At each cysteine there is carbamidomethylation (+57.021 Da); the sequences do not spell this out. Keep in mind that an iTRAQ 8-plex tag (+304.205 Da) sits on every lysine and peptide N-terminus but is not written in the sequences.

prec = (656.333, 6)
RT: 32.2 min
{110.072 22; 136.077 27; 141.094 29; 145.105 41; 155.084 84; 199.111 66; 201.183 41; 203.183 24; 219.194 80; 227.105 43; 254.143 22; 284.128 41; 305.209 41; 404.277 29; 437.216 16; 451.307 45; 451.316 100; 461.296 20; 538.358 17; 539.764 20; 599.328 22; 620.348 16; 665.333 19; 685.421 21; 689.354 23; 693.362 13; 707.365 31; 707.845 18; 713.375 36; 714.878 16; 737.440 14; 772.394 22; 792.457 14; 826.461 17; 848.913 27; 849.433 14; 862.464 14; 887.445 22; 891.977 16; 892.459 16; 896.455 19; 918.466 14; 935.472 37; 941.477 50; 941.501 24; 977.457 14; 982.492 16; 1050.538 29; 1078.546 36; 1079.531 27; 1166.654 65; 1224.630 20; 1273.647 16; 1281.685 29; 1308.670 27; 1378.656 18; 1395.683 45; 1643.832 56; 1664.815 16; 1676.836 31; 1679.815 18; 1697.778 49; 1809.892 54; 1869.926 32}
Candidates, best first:
* VGHDIDHFTSPEGIPGVPETNFN[Deamidated]NRPNSFK isolated at M+1 | good, 85%
Elemental formula: C161[13C]14H263N47[15N]2O54
Theoretical neutral mass: 3930.9750 Da
Share of listed intensity explained: 41%
Observed mass: 3931.954 Da (M+1 peak)
Fragment ions:
{110.072 22 immonium H; 136.077 27 none; 141.094 29 none; 145.105 41 none; 155.084 84 none; 199.111 66 none; 201.183 41 none; 203.183 24 none; 219.194 80 none; 227.105 43 none; 254.143 22 none; 284.128 41 none; 305.209 41 cleaved tag; 404.277 29 b1; 437.216 16 none; 451.307 45 none; 451.316 100 y1; 461.296 20 b2; 538.358 17 none; 539.764 20 none; 599.328 22 none; 620.348 16 none; 665.333 19 none; 685.421 21 y3; 689.354 23 none; 693.362 13 none; 707.365 31 b10^2; 707.845 18 none; 713.375 36 b4; 714.878 16 y9^2; 737.440 14 none; 772.394 22 none; 792.457 14 none; 826.461 17 b5; 848.913 27 b13^2; 849.433 14 none; 862.464 14 none; 887.445 22 none; 891.977 16 none; 892.459 16 none; 896.455 19 b14-18^2; 918.466 14 none; 935.472 37 y13^2; 941.477 50 none; 941.501 24 b6; 977.457 14 none; 982.492 16 b16^2; 1050.538 29 none; 1078.546 36 b7; 1079.531 27 none; 1166.654 65 y7; 1224.630 20 none; 1273.647 16 none; 1281.685 29 y8; 1308.670 27 b9-18; 1378.656 18 none; 1395.683 45 b10-18; 1643.832 56 y11; 1664.815 16 none; 1676.836 31 none; 1679.815 18 none; 1697.778 49 none; 1809.892 54 b14; 1869.926 32 y13}

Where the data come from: Origin (species): Arachis hypogaea. The sample: run type: fraction series; material: shell; extract: high-pH reversed-phase peptide fraction; itraq channels: mixed treatment conditions. Digest: trypsin. What were the spectra measured on? TripleTOF 5600.